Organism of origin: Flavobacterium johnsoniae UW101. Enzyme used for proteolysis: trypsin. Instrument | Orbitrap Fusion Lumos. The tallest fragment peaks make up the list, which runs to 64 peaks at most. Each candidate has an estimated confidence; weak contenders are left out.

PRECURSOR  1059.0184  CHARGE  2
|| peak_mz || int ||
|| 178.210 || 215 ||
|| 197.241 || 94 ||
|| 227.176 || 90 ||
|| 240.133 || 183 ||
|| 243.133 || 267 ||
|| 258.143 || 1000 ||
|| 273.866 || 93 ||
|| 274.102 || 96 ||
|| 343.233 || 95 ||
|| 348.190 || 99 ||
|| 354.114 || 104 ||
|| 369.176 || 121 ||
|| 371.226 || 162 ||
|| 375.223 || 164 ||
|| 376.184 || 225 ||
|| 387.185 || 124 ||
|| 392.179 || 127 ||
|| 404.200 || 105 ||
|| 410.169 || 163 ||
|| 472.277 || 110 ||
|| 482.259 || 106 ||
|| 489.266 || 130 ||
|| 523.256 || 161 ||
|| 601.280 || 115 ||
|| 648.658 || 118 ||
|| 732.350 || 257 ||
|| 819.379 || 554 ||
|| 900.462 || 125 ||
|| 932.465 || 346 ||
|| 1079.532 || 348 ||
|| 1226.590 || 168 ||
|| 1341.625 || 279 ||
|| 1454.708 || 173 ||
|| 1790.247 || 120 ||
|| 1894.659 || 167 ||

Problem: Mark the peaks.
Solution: b3 = 258.143 | y7 = 819.379 | y9 = 1079.532 | y8 = 932.465 | y11 = 1341.625 | internal IE = 243.133 | y6 = 732.350 | internal LDF = 376.184 | b3-18 = 240.133 | y12 = 1454.708 | y10 = 1226.590 | y3 = 375.223 | internal DFF = 410.169 | b4 = 371.226 | internal LDFF = 523.256 | internal YLD = 392.179 | y5-17 = 601.280 | b5-18 = 482.259 | internal FLS = 348.190 | a4 = 343.233 | internal LI = 227.176

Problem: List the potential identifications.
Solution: SGLIEYLDFFLSNQDVEK
Confidence: near certain